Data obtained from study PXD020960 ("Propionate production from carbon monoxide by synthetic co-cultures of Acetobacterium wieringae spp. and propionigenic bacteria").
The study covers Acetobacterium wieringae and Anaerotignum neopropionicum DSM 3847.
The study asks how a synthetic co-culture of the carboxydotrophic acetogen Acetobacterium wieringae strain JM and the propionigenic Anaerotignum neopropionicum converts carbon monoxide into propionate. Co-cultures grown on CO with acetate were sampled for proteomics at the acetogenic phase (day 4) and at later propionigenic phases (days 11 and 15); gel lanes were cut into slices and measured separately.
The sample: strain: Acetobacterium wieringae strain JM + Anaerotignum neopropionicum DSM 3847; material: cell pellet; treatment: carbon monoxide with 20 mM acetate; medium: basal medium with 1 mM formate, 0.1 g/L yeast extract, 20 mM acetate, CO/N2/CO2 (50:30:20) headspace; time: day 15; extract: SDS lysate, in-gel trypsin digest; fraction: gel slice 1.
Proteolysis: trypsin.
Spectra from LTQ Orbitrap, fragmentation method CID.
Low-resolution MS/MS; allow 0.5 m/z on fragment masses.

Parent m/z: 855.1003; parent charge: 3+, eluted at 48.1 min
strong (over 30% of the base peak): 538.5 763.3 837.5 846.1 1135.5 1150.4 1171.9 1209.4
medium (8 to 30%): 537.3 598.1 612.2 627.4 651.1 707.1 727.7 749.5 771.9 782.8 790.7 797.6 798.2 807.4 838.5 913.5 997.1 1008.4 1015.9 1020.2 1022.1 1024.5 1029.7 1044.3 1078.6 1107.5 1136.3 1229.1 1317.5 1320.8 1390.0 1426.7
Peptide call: TKAEM(ox)PAEAIEIIEAEEEGVIFK 90%
Mods: oxidation on M5; Formula: C113H183N25O40S; Calculated monoisotopic mass: 2562.2775 Da; Precursor mass error: +0.6 ppm; Matched intensity: 24%; Bonds covered: 7 of 22; Precursor neutral mass: 2562.279 Da; Order not fixed by the main ion series: T1-I12, E16-G19, V20-I21
What each peak is:
* 651.1 = b12++
* 771.9 = b14++
* 807.4 = b15++
* 1029.7 = b19++
* 1135.5 = b21++
* 1150.4 = y10
* 1209.4 = b22++